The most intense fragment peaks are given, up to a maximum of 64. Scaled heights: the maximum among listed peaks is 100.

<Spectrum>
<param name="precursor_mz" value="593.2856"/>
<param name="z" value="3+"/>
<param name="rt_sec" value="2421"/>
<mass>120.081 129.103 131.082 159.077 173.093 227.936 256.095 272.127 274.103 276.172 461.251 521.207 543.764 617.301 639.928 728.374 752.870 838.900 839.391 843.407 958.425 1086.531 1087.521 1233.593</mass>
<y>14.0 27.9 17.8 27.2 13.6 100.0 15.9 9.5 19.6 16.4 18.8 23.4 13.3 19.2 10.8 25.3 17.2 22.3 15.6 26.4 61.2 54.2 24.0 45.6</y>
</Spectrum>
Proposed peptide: TGDTAVFKDDSYW[Trp->Kynurenin]IR
Estimated confidence: strong, 85%
PTMs: oxidation to kynurenine on W13; Elemental formula: C79H116N20O27; Matched intensity: 67%; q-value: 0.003
Assignments:
m/z 120.081: imm(F)
m/z 131.082: a2
m/z 159.077: b2
m/z 173.093: int. TA
m/z 256.095: b3-H2O
m/z 274.103: b3
m/z 276.172: int. FK
m/z 461.251: y3-NH3
m/z 543.764: y8++
m/z 617.301: y9++
m/z 728.374: y5
m/z 752.870: y12++
m/z 838.900: y14++
m/z 843.407: y6
m/z 958.425: y7
m/z 1086.531: y8
m/z 1233.593: y9

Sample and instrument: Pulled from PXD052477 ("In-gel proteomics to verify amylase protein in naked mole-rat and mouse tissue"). Organisms in this study: Mus musculus and Heterocephalus glaber. Sample details: extract: in-gel tryptic digest. Cleaved with trypsin. Fragmentation by HCD; spectra measured on Orbitrap Exploris 480.